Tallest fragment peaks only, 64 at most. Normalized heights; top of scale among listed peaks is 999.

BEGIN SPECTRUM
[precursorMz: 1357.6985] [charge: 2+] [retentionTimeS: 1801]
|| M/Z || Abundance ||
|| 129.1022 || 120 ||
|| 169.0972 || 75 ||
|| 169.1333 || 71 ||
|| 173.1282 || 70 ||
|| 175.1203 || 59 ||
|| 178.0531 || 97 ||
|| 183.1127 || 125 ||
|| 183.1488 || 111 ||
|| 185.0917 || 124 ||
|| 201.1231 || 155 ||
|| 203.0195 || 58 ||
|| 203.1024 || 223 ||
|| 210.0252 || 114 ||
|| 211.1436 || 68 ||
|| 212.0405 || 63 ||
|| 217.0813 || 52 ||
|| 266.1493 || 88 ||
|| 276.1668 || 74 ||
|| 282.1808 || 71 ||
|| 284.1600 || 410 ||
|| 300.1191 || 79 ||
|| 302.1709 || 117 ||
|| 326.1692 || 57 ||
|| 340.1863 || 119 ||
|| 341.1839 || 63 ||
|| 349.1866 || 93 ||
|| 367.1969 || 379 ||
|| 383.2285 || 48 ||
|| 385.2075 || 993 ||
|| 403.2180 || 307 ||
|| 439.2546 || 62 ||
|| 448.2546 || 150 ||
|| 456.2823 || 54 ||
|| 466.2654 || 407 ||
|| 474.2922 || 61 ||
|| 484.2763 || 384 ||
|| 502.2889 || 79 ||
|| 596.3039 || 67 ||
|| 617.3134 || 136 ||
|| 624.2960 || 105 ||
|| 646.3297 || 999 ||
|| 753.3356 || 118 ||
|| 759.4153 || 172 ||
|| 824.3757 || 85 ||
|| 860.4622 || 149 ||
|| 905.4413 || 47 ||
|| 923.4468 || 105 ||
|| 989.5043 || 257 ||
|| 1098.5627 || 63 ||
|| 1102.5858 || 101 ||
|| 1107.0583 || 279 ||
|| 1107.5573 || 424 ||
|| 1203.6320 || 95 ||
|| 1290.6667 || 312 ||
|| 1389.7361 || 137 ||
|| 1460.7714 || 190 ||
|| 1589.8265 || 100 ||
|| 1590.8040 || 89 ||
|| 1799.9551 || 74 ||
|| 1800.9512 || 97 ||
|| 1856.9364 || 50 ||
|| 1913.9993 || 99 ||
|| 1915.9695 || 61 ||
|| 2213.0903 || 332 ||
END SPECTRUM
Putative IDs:
1. TTVTVPSDGGPIEAVSTIETLPSWTR, 0.99
PTMs: none
Theoretical neutral mass: 2713.3810 Da
Intensity explained: 71%
Cleavages seen: 18 of 25
From protein: Rac GTPase-activating protein 1 (Racgap1, Q9WVM1)
Protein positions: 220-245
Organism: Mus musculus
Precursor neutral mass: 2713.382 Da
Labelled peaks:
175.1203	y1
276.1668	y2
646.3297	y5
759.4153	y6
860.4622	y7
989.5043	y8
1102.5858	y9
1203.6320	y10
1290.6667	y11
1389.7361	y12
1460.7714	y13
1589.8265	y14
1799.9551	y16
1913.9993	y18
2213.0903	y21
1107.0583	y21 2+
203.1024	b2
302.1709	b3
403.2180	b4
502.2889	b5
185.0917	b2-H2O
284.1600	b3-H2O
385.2075	b4-H2O
484.2763	b5-H2O
1107.5573	b12-H2O
474.2922	a5
173.1282	int. TV-CO
183.1127	int. TV-H2O
183.1488	int. PI-CO
201.1231	int. TV
211.1436	int. PI
300.1191	int. PSD
340.1863	int. PIE
1800.9512	y16 iso1

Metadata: Sample species: Mus musculus. Experimental condition: material: testis lysate; time: 17-18 days postpartum; treatment: anti-DICER immunoprecipitation; extract: immunoprecipitate, on-bead trypsin digest. Digestion was done with trypsin. Instrument: Q Exactive HF-X (fragmentation by HCD).